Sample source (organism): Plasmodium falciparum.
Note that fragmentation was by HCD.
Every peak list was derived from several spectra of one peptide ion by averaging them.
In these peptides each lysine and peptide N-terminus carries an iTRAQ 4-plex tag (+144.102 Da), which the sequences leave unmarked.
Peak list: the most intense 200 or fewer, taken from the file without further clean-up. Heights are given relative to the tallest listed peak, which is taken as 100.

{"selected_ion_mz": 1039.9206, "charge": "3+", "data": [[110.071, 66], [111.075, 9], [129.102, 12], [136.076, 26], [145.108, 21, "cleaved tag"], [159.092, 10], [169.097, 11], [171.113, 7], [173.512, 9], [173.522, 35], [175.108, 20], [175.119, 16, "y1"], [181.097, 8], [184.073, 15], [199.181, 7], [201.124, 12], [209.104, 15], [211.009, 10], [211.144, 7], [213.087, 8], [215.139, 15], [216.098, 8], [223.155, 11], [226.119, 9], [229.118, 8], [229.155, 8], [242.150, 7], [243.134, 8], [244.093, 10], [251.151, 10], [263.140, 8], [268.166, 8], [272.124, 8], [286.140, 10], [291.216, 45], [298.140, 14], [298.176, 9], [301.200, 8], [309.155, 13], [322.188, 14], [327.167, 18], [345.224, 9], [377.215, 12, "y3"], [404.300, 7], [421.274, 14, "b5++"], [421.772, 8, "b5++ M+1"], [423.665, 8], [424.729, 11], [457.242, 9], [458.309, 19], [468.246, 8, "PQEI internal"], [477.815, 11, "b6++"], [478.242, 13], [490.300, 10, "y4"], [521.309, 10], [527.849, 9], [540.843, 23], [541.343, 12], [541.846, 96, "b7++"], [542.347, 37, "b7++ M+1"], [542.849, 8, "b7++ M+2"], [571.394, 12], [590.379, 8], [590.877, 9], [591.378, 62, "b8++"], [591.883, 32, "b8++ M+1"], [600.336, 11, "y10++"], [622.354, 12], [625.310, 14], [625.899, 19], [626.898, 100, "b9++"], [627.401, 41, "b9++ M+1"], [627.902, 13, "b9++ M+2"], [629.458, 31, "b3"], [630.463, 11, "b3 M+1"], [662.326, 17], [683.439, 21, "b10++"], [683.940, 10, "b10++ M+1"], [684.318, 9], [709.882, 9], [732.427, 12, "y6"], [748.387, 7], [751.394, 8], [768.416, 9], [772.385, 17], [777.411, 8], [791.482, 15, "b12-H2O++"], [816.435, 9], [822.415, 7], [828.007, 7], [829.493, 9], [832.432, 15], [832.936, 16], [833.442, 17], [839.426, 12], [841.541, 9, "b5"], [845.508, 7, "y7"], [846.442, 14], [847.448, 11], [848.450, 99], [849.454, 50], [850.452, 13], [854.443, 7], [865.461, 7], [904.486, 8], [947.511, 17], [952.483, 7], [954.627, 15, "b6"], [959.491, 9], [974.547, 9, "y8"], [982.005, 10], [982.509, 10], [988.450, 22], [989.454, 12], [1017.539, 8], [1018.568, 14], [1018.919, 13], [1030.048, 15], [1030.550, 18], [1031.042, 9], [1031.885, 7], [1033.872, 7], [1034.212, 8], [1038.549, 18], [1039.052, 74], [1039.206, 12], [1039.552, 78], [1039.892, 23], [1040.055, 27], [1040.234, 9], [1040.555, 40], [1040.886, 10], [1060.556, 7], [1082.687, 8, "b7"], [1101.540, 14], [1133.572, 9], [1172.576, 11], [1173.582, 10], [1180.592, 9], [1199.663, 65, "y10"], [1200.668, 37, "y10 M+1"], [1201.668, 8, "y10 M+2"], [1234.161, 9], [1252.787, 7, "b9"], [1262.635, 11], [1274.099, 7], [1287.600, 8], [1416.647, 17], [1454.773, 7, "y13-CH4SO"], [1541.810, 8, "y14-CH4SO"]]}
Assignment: KLVPDIQVALFSATM[+15.9949]PQEILELTTR
Reliability: 99%
Theoretical neutral mass: 3116.7399 Da
Share of listed intensity explained: 31%
Bonds covered: 14 of 24
Order not shown by the fragments: K1-V3, P4-D5, F11-M15, P16-Q17, L20-E21